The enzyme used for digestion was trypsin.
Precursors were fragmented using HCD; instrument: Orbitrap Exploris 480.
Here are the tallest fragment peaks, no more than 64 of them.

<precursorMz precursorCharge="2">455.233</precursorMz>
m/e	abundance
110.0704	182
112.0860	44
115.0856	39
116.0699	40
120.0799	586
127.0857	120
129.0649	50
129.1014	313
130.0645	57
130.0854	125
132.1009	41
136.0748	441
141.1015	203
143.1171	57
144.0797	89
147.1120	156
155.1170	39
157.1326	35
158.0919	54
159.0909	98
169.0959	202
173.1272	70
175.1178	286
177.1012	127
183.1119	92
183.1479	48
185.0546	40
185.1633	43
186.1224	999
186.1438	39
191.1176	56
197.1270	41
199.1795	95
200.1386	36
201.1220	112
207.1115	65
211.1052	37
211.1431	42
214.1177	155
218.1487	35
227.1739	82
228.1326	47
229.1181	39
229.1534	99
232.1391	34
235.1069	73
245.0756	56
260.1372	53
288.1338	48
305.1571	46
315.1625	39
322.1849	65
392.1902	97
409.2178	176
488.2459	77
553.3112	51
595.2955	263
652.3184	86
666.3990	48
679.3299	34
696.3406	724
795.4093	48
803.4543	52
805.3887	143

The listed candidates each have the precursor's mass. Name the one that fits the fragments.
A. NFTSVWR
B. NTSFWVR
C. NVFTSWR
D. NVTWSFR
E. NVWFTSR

Final answer: D, NVTWSFR. Looking at matched b and y ions, we get 2 for A, 2 for B, 4 for C, 8 for D and 4 for E.

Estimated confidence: 0.99
Peak assignments: y1 at 175.1178, y2 at 322.1849, y3 at 409.2178, y4 at 595.2955, y5 at 696.3406, y6 at 795.4093, b2 at 214.1177, b3 at 315.1625, y1-NH3 at 158.0919, y2-NH3 at 305.1571, y3-NH3 at 392.1902, a2 at 186.1224, int(VT-CO) at 173.1272, int(VT-H2O) at 183.1119, int(VT) at 201.1220, int(SF-CO) at 207.1115, int(SF) at 235.1069, int(TW-CO) at 260.1372, int(TW) at 288.1338, imm(R-NH3) at 112.0860, imm(F) at 120.0799, imm(W) at 159.0909